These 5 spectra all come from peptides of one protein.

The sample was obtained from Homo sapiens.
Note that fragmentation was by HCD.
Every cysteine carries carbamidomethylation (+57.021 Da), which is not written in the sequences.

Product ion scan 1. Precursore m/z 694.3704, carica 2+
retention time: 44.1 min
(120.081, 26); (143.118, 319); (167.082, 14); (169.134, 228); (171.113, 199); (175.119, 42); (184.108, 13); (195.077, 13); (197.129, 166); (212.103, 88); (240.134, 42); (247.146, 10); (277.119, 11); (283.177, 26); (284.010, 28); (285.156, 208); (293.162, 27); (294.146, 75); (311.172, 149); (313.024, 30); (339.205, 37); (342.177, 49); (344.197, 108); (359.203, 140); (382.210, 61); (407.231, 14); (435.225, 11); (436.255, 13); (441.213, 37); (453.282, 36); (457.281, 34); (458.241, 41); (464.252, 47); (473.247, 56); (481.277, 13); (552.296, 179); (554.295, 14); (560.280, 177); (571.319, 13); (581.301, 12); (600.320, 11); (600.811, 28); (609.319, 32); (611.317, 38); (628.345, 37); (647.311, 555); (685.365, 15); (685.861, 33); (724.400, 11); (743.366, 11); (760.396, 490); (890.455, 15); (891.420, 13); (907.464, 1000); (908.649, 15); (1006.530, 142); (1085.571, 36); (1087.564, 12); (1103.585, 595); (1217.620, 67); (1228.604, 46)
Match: GINPVFLSSNPSR - 99%
Fragment annotation: y1 +R 175.119, y3 +PS 359.203, y4 +N 473.247, y5 +S 560.280, y6 +S 647.311, y7 +L 760.396, y8 +F 907.464, y9 +V 1006.530, y10 +P 1103.585, y10²⁺ 552.296, y11 +N 1217.620, y11²⁺ 609.319, b2 +GI 171.113, b3 +N 285.156, b4 +P 382.210, b5 +V 481.277, b6 +F 628.345, y3-NH3 342.177, y7-NH3 743.366, y10-H2O 1085.571, b5-NH3 464.252, b6-NH3 611.317, b7-NH3 724.400, a2 143.118, a5 453.282, precursor-H2O²⁺ 685.365, precursor-NH3²⁺ 685.861, PV-CO internal 169.134, NP-CO internal 184.108, PV internal 197.129, NP internal 212.103, VF internal 247.146, NPV internal 311.172, PVF internal 344.197, FLSS internal 435.225, PVFL internal 457.281, NPVF internal 458.241, immonium F 120.081

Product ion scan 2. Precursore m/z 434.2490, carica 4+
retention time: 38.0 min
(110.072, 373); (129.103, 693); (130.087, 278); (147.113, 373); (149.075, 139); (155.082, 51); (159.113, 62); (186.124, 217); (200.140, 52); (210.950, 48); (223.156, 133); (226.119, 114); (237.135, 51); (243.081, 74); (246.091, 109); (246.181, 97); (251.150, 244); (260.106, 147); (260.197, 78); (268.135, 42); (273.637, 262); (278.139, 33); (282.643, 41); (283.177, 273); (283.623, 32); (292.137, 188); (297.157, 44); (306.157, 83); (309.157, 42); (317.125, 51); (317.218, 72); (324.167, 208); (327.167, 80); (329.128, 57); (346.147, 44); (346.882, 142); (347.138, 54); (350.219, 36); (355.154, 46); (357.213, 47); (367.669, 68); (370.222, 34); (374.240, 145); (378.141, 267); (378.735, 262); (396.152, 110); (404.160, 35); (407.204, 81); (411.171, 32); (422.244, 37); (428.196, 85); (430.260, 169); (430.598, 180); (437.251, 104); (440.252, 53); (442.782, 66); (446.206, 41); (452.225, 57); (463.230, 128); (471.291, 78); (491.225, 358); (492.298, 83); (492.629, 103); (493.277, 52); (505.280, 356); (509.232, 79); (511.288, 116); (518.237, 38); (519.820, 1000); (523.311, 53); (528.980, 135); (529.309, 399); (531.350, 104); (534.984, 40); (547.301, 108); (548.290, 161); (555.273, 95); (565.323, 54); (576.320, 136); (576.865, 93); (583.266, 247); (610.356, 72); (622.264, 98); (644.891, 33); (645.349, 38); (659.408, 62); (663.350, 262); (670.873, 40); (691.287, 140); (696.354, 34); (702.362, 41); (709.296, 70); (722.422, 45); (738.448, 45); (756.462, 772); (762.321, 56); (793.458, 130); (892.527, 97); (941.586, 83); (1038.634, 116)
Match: MQSVHLPGKPQTLAVK - 99%
Fragment annotation: y1 +K 147.113, y2 +V 246.181, y3 +A 317.218, y3²⁺ 159.113, y5 +TL 531.350, y6 +Q 659.408, y7 +P 756.462, y7²⁺ 378.735, y8²⁺ +K 442.782, y9 +G 941.586, y9²⁺ 471.291, y10 +P 1038.634, y10²⁺ 519.820, y10³⁺ 346.882, y12²⁺ +HL 644.891, y12³⁺ 430.260, y14³⁺ +SV 492.298, y15³⁺ +Q 534.984, b2 +MQ 260.106, b3 +S 347.138, b4 +V 446.206, b5 +H 583.266, b5²⁺ 292.137, b6 +L 696.354, y1-H2O 129.103, y1-NH3 130.087, y7-H2O 738.448, y7-NH3²⁺ 370.222, y15-NH3²⁺ 793.458, b2-NH3 243.081, b3-H2O 329.128, b4-H2O 428.196, b5-NH3²⁺ 283.623, a5 555.273, PG internal 155.082, GK internal 186.124, HL-CO internal 223.156, PQ internal 226.119, VH internal 237.135, HL internal 251.150, PGK internal 283.177, SVH-H2O internal 306.157, PQT-H2O internal 309.157, SVH internal 324.167, PQT internal 327.167, VHL internal 350.219, SVHL internal 437.251, PQTL internal 440.252, QSVH internal 452.225, PQTLA internal 511.288, PQTLAV internal 610.356, immonium H 110.072, y12³⁺ iso1 430.598, y14³⁺ iso1 492.629
Probable co-eluting peptide: EEHLMSAMNIK (3+), giving y2 260.197, y3 374.240, b3 396.152, y4 505.280, b4 509.232, y5 576.320, y6 663.350

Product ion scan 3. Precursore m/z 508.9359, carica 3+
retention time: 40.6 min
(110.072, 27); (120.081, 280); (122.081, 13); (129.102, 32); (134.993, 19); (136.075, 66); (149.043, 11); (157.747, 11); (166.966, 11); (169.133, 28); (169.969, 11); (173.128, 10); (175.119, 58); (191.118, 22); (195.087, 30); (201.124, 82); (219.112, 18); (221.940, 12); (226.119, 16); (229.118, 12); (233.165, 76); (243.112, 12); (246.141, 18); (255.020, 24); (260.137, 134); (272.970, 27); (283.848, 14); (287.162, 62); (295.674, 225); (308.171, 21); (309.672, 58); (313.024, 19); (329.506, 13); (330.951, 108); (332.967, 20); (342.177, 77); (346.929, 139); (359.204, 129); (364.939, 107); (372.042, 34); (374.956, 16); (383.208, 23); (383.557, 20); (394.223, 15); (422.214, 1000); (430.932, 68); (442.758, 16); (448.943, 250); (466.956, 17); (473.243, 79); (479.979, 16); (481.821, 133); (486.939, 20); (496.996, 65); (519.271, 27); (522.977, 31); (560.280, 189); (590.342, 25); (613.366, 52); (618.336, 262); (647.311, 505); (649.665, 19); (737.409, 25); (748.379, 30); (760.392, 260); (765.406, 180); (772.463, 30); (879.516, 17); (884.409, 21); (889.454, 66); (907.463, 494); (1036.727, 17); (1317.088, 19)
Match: HGINPVFLSSNPSR - 99%
Fragment annotation: y1 +R 175.119, y3 +PS 359.204, y4 +N 473.243, y5 +S 560.280, y6 +S 647.311, y7 +L 760.392, y8 +F 907.463, b2 +HG 195.087, b3 +I 308.171, b4 +N 422.214, b5 +P 519.271, b5²⁺ 260.137, b6 +V 618.336, b6²⁺ 309.672, b7 +F 765.406, b7²⁺ 383.208, y3-NH3 342.177, y8-H2O 889.454, b7-NH3 748.379, a6 590.342, a7 737.409, LS-CO internal 173.128, LS internal 201.124, immonium H 110.072, immonium F 120.081

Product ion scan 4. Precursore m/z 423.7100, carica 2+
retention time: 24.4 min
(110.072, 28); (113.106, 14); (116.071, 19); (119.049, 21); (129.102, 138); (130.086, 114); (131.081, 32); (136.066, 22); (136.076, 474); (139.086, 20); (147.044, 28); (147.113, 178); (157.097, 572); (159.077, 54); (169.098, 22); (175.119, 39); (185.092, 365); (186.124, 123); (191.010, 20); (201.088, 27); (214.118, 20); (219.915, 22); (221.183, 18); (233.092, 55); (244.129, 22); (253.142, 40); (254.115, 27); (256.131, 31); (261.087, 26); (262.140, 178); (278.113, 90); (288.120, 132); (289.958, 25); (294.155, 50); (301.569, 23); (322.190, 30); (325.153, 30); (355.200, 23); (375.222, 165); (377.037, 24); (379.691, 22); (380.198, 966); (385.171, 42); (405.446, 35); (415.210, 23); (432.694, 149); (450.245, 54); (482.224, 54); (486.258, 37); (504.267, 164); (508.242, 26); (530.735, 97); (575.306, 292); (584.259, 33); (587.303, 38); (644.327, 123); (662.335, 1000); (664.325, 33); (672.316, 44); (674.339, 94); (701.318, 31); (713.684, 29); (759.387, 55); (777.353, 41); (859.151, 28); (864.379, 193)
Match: SPSAELDK - 90%
Fragment annotation: y1 +K 147.113, y2 +D 262.140, y3 +L 375.222, y4 +E 504.267, y5 +A 575.306, y6 +S 662.335, y7 +P 759.387, y7²⁺ 380.198, b2 +SP 185.092, y1-H2O 129.102, y1-NH3 130.086, y4-H2O 486.258, y6-H2O 644.327, b3-H2O 254.115, b4-H2O 325.153, a2 157.097, a3 244.129, SA-CO internal 131.081, SA internal 159.077, AE internal 201.088, PSA internal 256.131, SAE internal 288.120, PSAE internal 385.171

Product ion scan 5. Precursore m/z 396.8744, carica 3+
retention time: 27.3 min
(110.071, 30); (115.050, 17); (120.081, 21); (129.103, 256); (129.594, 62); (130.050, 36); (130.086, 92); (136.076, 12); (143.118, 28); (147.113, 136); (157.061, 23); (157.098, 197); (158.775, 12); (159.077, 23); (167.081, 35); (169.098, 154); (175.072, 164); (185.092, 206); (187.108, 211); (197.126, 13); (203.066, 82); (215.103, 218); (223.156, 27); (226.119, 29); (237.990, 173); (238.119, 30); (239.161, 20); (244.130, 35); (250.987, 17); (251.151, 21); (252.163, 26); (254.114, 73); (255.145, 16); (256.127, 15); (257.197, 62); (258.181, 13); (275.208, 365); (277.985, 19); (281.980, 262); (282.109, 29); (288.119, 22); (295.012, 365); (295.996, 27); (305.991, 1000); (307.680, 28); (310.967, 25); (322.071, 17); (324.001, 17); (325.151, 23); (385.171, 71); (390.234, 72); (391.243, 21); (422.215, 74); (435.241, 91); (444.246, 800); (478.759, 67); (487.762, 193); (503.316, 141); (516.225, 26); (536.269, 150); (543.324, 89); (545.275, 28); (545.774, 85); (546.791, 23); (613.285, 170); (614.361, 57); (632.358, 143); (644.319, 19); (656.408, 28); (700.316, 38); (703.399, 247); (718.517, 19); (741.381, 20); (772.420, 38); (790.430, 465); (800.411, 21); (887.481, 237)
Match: VDSPSAELDKK - 99%
Fragment annotation: y1 +K 147.113, y2 +K 275.208, y3 +D 390.234, y4 +L 503.316, y4²⁺ 252.163, y5 +E 632.358, y6 +A 703.399, y7 +S 790.430, y8 +P 887.481, y8²⁺ 444.246, y9²⁺ +S 487.762, y10²⁺ +D 545.275, b2 +VD 215.103, y1-H2O 129.103, y1-NH3 130.086, y2-H2O 257.197, y2-NH3 258.181, y2-NH3²⁺ 129.594, y5-H2O²⁺ 307.680, y7-H2O 772.420, y8-H2O²⁺ 435.241, y9-H2O²⁺ 478.759, y10-H2O²⁺ 536.269, a2 187.108, SP-CO internal 157.098, SA internal 159.077, SP-H2O internal 167.081, DS-CO internal 175.072, SP internal 185.092, DS internal 203.066, PSA-H2O internal 238.119, DK internal 244.130, PSA internal 256.127, SAE internal 288.119, PSAE internal 385.171, PSAELD internal 613.285

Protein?
Polyhomeotic-like protein 1 (PHC1, P78364).

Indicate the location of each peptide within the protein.
MQSVHLPGKPQTLAVK (625-640), VDSPSAELDKK (784-794), SPSAELDK (786-793), HGINPVFLSSNPSR (926-939), GINPVFLSSNPSR (927-939).

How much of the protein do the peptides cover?
41 of its 1004 residues (4%).